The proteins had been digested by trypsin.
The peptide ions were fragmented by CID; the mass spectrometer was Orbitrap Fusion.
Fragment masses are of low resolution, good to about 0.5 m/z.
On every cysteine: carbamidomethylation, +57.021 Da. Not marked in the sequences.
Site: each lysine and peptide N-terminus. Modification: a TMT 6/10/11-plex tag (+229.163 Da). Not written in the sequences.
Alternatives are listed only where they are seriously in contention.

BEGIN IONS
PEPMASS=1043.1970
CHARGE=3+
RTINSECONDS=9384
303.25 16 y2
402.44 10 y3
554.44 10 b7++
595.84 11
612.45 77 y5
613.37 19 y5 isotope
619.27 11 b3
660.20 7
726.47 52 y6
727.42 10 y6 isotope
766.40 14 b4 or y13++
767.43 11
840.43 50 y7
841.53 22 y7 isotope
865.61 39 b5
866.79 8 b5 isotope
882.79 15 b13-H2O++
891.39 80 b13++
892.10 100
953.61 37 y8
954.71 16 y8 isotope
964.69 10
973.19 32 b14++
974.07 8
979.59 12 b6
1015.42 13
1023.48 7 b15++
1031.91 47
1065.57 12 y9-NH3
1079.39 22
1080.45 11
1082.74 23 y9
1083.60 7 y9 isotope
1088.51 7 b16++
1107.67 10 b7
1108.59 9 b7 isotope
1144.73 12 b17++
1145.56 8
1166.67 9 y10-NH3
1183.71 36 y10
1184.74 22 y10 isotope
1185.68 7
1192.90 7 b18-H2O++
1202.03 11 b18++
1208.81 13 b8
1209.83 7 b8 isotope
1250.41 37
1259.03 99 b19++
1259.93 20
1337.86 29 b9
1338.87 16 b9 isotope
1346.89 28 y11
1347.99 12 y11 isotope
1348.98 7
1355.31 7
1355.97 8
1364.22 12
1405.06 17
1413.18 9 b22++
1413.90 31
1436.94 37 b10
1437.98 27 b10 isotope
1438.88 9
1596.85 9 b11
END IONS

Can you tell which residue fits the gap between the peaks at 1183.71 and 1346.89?
Observed 163.18, residue mass 163.06, matched to tyrosine (Y).

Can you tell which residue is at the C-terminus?
Residue: arginine (R).

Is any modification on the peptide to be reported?
No, none to report.

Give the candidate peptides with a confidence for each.
FELFVNQTEVCNAYTELNNPLVQR
Confidence: firm

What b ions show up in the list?
b3, b5, b6, b7, b8, b9, b10, b11, b13, b14, b15, b16, b17, b18, b19 and b22.

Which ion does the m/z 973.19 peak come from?
The m/z 973.19 peak is b14++, meaning the first 14 residues (FELFVNQTEVCNAY), charge 2+.

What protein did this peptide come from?
Lysine--tRNA ligase (PAPYR_3512, A0ABQ8UMQ7), residues 500 to 523.